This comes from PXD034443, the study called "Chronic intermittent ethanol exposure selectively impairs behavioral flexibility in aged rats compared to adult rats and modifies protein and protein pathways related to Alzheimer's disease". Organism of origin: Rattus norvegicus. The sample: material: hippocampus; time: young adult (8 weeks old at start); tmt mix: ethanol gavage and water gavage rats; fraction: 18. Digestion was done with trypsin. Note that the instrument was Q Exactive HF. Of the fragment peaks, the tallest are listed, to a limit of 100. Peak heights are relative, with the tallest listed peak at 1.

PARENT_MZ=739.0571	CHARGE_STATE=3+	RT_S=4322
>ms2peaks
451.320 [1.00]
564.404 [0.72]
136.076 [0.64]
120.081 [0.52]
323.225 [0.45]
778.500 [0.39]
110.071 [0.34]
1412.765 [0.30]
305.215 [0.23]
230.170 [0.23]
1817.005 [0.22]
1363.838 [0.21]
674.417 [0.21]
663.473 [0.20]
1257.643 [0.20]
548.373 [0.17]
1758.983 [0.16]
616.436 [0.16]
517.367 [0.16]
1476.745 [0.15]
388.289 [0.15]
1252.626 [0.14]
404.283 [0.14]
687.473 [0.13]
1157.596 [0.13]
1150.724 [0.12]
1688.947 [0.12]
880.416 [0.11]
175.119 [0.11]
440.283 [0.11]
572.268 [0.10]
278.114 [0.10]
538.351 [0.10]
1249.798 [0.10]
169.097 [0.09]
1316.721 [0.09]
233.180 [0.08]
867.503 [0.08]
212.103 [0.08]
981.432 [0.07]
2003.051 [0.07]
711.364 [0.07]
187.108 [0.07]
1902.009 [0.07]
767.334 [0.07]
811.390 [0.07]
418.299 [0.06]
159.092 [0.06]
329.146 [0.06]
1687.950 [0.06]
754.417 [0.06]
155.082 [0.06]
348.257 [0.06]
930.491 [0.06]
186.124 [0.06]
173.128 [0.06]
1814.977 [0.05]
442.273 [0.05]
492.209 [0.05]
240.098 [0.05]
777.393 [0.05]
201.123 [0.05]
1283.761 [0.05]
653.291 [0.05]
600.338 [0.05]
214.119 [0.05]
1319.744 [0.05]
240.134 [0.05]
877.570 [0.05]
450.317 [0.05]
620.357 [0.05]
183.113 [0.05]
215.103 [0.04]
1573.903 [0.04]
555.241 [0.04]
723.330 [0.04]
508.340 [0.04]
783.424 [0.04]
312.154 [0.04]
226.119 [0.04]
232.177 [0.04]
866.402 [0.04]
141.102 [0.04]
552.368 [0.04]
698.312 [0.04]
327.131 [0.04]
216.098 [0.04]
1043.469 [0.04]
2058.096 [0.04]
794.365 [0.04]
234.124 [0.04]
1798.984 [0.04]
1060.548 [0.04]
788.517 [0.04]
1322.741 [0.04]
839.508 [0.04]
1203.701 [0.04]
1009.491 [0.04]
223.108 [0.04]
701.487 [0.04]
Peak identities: 451.320: y1, 564.404: y2, 663.473: y3, 778.500: y4, 877.570: y5, 201.123: b2, 572.268: b5, 811.390: b8, 183.113: b2-H2O, 312.154: b3-H2O, 555.241: b5-NH3, 723.330: b7-NH3, 794.365: b8-NH3, 880.416: b9-H2O, 173.128: a2, 240.134: int(PAA), 329.146: int(NVD), 492.209: int(YNVD), 653.291: int(PAASYY), 136.076: immonium Y, 305.215: cleaved tag
Sequence: LSEQNPAASYYNVDVLK[TMTpro]
Match confidence: confident, 99%
Competing matches: none in contention
Mods: a TMTpro tag on K17
Cleavages seen: 8 of 16
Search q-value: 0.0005
Measured neutral mass: 2214.149 Da
Order taken from the database: L1-S2, E3-N5, P6-A8, S9-N12